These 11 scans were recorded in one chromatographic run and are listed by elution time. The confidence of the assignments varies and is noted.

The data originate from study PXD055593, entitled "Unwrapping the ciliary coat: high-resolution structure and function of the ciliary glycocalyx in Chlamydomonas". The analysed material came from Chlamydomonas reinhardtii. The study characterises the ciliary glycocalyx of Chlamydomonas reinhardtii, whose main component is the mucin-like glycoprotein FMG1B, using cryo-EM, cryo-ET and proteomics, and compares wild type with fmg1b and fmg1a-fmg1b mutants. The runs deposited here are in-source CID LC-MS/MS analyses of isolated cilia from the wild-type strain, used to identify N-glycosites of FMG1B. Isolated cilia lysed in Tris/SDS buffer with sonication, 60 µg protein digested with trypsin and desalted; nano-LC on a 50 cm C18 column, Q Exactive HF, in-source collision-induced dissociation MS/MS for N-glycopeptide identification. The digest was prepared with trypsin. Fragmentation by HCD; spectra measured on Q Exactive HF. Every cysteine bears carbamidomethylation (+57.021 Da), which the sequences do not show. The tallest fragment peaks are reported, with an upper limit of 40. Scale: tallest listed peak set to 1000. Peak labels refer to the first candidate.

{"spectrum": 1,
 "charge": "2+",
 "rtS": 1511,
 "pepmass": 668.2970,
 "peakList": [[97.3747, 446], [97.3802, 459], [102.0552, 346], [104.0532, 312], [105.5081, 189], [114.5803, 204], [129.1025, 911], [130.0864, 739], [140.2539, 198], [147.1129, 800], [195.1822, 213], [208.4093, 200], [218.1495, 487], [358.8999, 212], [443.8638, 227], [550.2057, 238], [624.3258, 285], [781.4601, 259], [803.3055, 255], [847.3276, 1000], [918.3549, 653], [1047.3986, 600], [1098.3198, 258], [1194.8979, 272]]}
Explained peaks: 147.1129: y1, 218.1495: y2, 847.3276: b7, 918.3549: b8, 1047.3986: b9, 129.1025: y1-H2O, 130.0864: y1-NH3, 102.0552: immonium E, 104.0532: immonium M
Likeliest peptide: MRGEEEDAEAAK 90%
Monoisotopic mass: 1334.5772 Da
Observed mass: 1334.579 Da

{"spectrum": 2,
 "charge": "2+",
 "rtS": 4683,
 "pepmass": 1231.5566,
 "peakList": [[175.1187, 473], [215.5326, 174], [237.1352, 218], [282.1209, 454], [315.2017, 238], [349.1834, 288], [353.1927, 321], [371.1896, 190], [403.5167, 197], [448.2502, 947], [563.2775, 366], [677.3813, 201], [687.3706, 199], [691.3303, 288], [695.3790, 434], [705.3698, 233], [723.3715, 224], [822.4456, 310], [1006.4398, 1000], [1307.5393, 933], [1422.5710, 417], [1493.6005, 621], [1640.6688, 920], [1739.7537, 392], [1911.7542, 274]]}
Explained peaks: 175.1187: y1, 349.1834: y3, 448.2502: y4, 563.2775: y5, 691.3303: y6, 1006.4398: y9, 1307.5393: y12, 1422.5710: y13, 1493.6005: y14, 1640.6688: y15, 1739.7537: y16, 723.3715: b8, 822.4456: b9, 705.3698: b8-H2O, 695.3790: a8, 237.1352: internal HV, 282.1209: internal GSH
Likeliest peptide: LTGAVGSHVFADGEDGEEQDVSSR 90%
Monoisotopic mass: 2461.0993 Da
Observed mass: 2461.099 Da

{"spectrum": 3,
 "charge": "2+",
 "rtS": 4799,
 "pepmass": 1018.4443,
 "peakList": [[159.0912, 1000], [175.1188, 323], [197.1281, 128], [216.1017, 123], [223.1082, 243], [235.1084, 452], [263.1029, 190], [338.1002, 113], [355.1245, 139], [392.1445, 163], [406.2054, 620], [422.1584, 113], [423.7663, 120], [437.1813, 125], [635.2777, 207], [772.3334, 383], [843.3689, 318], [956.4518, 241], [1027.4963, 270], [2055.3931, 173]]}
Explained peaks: 175.1188: y1, 406.2054: y4, 635.2777: y7, 772.3334: y8, 843.3689: y9, 956.4518: y10, 1027.4963: y11, 437.1813: b3, 223.1082: a2, 159.0912: immonium W
Likeliest peptide: SYWEENEAALAHGGDSSGR 90%
Monoisotopic mass: 2034.8668 Da
Observed mass: 2034.874 Da

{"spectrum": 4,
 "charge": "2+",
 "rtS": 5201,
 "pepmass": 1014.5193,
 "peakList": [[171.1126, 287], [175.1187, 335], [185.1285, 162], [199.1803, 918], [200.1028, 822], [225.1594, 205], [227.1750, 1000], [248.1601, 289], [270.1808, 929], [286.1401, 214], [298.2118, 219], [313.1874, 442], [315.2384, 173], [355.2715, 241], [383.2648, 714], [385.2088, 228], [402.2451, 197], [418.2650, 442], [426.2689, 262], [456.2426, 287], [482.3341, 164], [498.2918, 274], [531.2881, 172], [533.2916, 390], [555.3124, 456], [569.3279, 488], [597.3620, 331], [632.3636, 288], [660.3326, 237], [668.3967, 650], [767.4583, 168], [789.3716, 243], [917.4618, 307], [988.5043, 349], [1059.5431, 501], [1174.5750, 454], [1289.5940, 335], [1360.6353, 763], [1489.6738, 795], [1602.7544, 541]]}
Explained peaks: 175.1187: y1, 402.2451: y3, 531.2881: y4, 660.3326: y5, 789.3716: y6, 917.4618: y7, 988.5043: y8, 1059.5431: y9, 1174.5750: y10, 1289.5940: y11, 1360.6353: y12, 1489.6738: y13, 1602.7544: y14, 227.1750: b2, 298.2118: b3, 426.2689: b4, 668.3967: b6, 199.1803: a2, 185.1285: internal LA, 200.1028: internal AQ, 313.1874: internal LAQ
Likeliest peptide: LLAQLEADDAAKEEEVQR 99%
Monoisotopic mass: 2027.0171 Da
Observed mass: 2027.024 Da

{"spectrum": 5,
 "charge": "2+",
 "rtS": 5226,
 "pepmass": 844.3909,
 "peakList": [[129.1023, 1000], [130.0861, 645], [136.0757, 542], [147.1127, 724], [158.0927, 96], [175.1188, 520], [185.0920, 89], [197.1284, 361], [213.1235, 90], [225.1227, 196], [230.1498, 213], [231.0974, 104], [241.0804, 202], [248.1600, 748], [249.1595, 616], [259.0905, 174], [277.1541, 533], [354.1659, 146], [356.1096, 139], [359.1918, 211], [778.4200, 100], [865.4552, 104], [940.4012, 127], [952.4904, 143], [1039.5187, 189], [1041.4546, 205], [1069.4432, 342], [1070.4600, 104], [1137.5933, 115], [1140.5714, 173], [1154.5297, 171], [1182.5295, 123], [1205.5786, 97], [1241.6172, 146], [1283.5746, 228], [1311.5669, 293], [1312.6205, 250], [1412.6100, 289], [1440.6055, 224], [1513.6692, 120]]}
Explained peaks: 147.1127: y1, 248.1600: y2, 225.1227: b2, 354.1659: b3, 940.4012: b8, 1069.4432: b9, 1182.5295: b10, 1311.5669: b11, 1440.6055: b12, 129.1023: y1-H2O, 130.0861: y1-NH3, 230.1498: y2-H2O, 359.1918: y3-H2O, 197.1284: a2, 1041.4546: a9, 1154.5297: a10, 1283.5746: a11, 1412.6100: a12, 231.0974: internal ET, 241.0804: internal EE-H2O, 259.0905: internal EE
Likeliest peptide: (-17.03)-QLEEDADREIEETK 99%
Monoisotopic mass: 1686.7584 Da
Observed mass: 1686.767 Da

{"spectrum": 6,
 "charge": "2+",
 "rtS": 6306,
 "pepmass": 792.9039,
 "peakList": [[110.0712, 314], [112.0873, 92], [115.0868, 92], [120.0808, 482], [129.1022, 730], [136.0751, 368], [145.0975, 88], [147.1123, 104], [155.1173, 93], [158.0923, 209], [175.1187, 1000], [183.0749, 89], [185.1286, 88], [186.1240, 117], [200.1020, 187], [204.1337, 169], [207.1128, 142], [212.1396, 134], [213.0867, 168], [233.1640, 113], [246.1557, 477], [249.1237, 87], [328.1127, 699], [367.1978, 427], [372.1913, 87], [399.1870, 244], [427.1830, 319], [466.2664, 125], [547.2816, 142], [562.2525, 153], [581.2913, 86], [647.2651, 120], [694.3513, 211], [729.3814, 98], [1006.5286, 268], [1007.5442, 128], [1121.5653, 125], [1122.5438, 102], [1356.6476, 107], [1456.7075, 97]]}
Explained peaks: 175.1187: y1, 246.1557: y2, 694.3513: y6, 1006.5286: y9, 1121.5653: y10, 1456.7075: y13, 158.0923: y1-NH3, 212.1396: b2-H2O, 562.2525: b5-NH3, 112.0873: immonium R-NH3, 120.0808: immonium F, 136.0751: immonium Y
Likeliest peptide: KTAYDNVVATFEAR 90%
Monoisotopic mass: 1583.7944 Da
Observed mass: 1583.793 Da

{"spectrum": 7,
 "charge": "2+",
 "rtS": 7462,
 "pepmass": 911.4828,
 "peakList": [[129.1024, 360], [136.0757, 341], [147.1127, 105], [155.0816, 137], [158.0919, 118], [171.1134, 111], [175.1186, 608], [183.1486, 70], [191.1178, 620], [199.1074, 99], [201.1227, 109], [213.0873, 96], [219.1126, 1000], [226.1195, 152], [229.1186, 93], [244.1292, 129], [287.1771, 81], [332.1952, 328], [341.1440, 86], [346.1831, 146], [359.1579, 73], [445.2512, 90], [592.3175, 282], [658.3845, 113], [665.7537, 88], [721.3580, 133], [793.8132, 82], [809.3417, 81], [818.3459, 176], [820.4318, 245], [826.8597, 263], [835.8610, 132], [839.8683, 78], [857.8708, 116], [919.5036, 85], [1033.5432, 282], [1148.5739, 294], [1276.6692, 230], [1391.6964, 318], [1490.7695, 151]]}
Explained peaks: 175.1186: y1, 346.1831: y3, 445.2512: y4, 592.3175: y5, 721.3580: y6, 820.4318: y7, 919.5036: y8, 1033.5432: y9, 1148.5739: y10, 1276.6692: y11, 1391.6964: y12, 1490.7695: y13, 219.1126: b2, 332.1952: b3, 158.0919: y1-NH3, 191.1178: a2, 201.1227: internal VE-CO, 229.1186: internal VE, 244.1292: internal DK, 359.1579: internal DKD
Likeliest peptide: AFLVDKDNVVEFVGNR 99%
Monoisotopic mass: 1820.9421 Da
Observed mass: 1820.951 Da

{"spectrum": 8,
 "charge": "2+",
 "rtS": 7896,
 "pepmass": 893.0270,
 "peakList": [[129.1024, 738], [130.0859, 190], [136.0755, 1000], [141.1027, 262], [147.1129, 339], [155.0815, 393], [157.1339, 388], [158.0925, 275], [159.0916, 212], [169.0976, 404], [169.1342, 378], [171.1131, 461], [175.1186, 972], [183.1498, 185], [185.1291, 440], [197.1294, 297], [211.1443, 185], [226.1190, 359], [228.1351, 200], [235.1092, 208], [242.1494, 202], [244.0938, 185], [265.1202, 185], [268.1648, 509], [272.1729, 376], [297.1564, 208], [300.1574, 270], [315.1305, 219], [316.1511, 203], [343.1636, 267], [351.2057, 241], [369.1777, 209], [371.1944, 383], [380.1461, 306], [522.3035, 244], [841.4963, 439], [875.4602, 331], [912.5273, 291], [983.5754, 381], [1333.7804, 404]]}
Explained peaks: 175.1186: y1, 841.4963: y9, 912.5273: y10, 983.5754: y11, 1333.7804: y15, 171.1131: b2, 158.0925: y1-NH3, 226.1190: internal APG, 242.1494: internal VAA, 268.1648: internal PVA, 297.1564: internal AAPG, 351.2057: internal PGPV
Likeliest peptide: VALPAPGPVAAGLAAPGTVR 90%
Monoisotopic mass: 1784.0309 Da
Observed mass: 1784.039 Da

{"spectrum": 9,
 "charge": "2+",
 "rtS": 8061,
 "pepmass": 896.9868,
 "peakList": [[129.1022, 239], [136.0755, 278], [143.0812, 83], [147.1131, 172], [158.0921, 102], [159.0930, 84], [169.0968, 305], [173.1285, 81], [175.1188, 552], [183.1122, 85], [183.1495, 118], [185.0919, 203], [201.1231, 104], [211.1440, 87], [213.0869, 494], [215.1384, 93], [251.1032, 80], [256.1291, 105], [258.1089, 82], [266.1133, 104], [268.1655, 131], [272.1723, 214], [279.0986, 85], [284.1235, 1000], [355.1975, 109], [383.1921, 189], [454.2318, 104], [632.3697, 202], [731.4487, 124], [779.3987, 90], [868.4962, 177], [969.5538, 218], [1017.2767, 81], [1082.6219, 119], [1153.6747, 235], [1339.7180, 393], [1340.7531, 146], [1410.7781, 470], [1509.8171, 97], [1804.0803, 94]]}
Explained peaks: 175.1188: y1, 632.3697: y6, 731.4487: y7, 868.4962: y8, 969.5538: y9, 1082.6219: y10, 1153.6747: y11, 1339.7180: y13, 1410.7781: y14, 1509.8171: y15, 213.0869: b2, 284.1235: b3, 383.1921: b4, 454.2318: b5, 158.0921: y1-NH3, 266.1133: b3-H2O, 185.0919: a2, 256.1291: a3, 355.1975: a4, 143.0812: internal AA, 169.0968: internal PA, 215.1384: internal LT, 258.1089: internal AGE, 268.1655: internal PAV
Likeliest peptide: DPAVAGEALTHVLTTAAR 99%
Monoisotopic mass: 1791.9479 Da
Observed mass: 1791.959 Da

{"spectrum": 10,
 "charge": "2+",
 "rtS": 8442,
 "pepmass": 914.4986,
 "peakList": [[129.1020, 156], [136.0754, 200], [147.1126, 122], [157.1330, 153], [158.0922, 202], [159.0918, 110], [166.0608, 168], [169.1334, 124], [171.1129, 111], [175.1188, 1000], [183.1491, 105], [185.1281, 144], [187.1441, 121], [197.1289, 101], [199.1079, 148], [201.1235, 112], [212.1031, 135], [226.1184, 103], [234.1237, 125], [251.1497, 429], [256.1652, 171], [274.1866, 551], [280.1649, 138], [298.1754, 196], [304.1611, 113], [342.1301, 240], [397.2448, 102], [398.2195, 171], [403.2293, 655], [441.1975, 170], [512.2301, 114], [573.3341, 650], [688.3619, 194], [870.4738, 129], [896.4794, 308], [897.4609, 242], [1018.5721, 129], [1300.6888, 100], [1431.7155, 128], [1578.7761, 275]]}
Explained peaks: 175.1188: y1, 1018.5721: y10, 185.1281: b2, 256.1652: b3, 158.0922: y1-NH3, 870.4738: y19-NH3^2, 157.1330: a2, 212.1031: internal GGP, 397.2448: internal PVLS
Likeliest peptide: ALAAASGGPNPVLSAFASAR 60% or another sequence or form 40%
Observed mass: 1826.983 Da

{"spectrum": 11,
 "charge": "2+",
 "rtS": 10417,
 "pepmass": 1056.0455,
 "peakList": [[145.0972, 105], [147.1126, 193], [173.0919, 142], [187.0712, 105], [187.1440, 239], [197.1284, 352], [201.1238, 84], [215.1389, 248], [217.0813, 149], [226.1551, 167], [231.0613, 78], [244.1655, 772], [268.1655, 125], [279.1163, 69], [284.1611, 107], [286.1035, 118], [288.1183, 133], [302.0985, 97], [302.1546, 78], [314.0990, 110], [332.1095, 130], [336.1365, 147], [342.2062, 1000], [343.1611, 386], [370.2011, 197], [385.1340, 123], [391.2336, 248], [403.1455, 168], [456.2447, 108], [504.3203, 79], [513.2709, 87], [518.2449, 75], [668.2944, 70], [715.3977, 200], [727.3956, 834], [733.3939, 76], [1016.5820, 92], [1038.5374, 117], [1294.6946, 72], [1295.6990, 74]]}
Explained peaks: 147.1126: y1, 244.1655: y2, 391.2336: y3, 504.3203: y4, 733.3939: y6, 1016.5820: y9, 1294.6946: y11, 215.1389: b2, 226.1551: y2-H2O, 197.1284: b2-H2O, 268.1655: b3-H2O, 187.1440: a2, 288.1183: internal TAD, 302.0985: internal ADD, 302.1546: internal MGL, 314.0990: internal DDT-H2O, 332.1095: internal DDT, 336.1365: internal FMG, 343.1611: internal LND, 403.1455: internal TADD, 456.2447: internal LLND, 1295.6990: y11 M+1
Likeliest peptide: LTADDTSIFMGLLNDLFPK 90%
Monoisotopic mass: 2110.0656 Da
Observed mass: 2110.076 Da